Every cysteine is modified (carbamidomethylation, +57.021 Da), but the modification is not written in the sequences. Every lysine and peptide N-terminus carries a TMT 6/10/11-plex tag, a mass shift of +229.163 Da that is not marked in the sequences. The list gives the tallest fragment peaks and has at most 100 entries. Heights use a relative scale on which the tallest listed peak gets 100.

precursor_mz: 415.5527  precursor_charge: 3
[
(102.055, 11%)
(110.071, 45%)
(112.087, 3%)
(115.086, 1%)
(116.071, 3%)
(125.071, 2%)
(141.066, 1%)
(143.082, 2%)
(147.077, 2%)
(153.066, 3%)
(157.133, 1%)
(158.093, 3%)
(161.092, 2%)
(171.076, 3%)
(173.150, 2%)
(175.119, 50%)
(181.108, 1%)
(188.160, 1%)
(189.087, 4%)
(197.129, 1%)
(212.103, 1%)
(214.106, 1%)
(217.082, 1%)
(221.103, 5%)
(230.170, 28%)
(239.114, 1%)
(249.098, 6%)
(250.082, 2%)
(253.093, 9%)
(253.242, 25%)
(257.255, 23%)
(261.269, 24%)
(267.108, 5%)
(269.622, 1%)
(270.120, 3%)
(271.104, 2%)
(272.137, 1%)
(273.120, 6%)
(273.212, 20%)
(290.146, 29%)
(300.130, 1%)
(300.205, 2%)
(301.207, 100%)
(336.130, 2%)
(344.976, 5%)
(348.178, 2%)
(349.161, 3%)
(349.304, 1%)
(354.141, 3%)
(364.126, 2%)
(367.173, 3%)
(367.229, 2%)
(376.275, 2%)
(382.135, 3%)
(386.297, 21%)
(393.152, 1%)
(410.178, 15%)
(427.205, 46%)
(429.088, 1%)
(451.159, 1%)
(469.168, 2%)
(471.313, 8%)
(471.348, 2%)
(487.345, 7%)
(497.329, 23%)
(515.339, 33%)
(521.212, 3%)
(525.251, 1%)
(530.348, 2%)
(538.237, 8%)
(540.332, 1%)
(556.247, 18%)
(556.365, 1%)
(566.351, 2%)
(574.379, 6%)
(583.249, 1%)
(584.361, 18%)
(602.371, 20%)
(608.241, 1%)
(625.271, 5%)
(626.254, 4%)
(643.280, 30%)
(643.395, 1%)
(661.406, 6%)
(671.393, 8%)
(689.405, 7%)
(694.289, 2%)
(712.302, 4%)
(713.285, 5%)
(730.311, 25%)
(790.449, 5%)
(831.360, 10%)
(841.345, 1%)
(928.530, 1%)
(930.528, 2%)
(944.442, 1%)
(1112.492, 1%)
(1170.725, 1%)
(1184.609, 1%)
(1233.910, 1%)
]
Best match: ALTSSEHDR (99%)
Mods: only the fixed ones
Matched intensity: 79%
Bond coverage: 8 of 8
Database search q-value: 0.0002
From protein: Rootletin (MGAL_10B000947, A0A8B6DRF6)
Organism: Mytilus galloprovincialis
Order taken from the database: none
Marked peaks:
immonium E 102.055
immonium H 110.071
immonium R-NH3 112.087
y1-NH3 158.093
int TS-CO 161.092
int TS-H2O 171.076
y1 175.119
int TS 189.087
y3++ 214.106
int SE 217.082
intact tag 230.170
int EH-CO 239.114
int EH-H2O 249.098
int HD 253.093
int EH 267.108
y4-H2O++ 269.622
y2-H2O 272.137
y2-NH3 273.120
a1 273.212
y2 290.146
b1 301.207
int SEH-H2O 336.130
int SEH 354.141
int EHD-H2O 364.126
int EHD 382.135
a2 386.297
y3-NH3 410.178
y3 427.205
int SEHD 469.168
a3 487.345
b3-H2O 497.329
b3 515.339
y4-H2O 538.237
y4 556.247
a4 574.379
b4-H2O 584.361
b4 602.371
y5-H2O 625.271
y5-NH3 626.254
y5 643.280
a5 661.406
b5-H2O 671.393
b5 689.405
y6-H2O 712.302
y6-NH3 713.285
y6 730.311
y7 831.360
y8 944.442

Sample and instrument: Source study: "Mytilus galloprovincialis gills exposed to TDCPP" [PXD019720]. The sample was taken from Mytilus galloprovincialis. Sample details: run type: fraction series; material: gills; mixed conditions: control, solvent control (acetone) and TDCPP 10 µg/L at 7 and 28 days; extract: high pH reversed-phase peptide fraction; fraction: fraction 7. Proteins were subjected to digestion with trypsin. Instrument: LTQ Orbitrap Elite.